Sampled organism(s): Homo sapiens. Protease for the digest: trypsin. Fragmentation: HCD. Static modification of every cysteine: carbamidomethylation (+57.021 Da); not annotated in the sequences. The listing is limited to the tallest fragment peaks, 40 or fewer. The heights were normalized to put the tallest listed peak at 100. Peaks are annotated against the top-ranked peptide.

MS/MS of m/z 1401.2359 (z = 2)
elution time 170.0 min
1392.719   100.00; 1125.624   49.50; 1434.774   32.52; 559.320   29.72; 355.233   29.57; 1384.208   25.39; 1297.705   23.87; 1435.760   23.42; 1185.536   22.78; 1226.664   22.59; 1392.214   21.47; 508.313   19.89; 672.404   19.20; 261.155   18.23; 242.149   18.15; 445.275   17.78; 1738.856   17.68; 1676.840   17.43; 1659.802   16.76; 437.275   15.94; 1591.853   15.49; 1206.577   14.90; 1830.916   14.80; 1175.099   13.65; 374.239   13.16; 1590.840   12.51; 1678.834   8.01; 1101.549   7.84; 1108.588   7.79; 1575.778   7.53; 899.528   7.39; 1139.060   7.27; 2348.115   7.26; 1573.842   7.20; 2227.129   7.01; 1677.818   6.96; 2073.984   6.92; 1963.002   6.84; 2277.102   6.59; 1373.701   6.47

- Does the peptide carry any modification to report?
  No modifications to list.

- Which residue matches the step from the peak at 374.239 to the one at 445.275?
  With a residue mass of 71.037, alanine (A) matches the gap of 71.036.

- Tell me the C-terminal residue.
  The residue is lysine (K).

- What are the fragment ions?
  - 1392.72: prec-NH3^2
- 1125.62: y10
- 1434.77: y13
- 559.32: y5
- 355.23: b3
- 1297.71: y12
- 1226.66: y11
- 1392.21: prec-H2O^2
- 508.31: b5-NH3
- 672.40: y6
- 261.16: y2
- 242.15: b2
- 445.28: y4
- 1676.84: b15
- 1659.80: b15-NH3
- 437.28: b4-NH3
- 1591.85: y15 isotope
- 1830.92: y17-NH3
- 374.24: y3
- 1590.84: y15
- 1108.59: y10-NH3
- 1575.78: b14
- 899.53: y8
- 1139.06: y20^2
- 1573.84: y15-NH3
- 2073.98: y19-NH3
- 1963.00: y18
- 2277.10: y20

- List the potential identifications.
  QLLVAWQDQEGVHATPENLINALNK
Conf.: high, 99%
Could also be: none found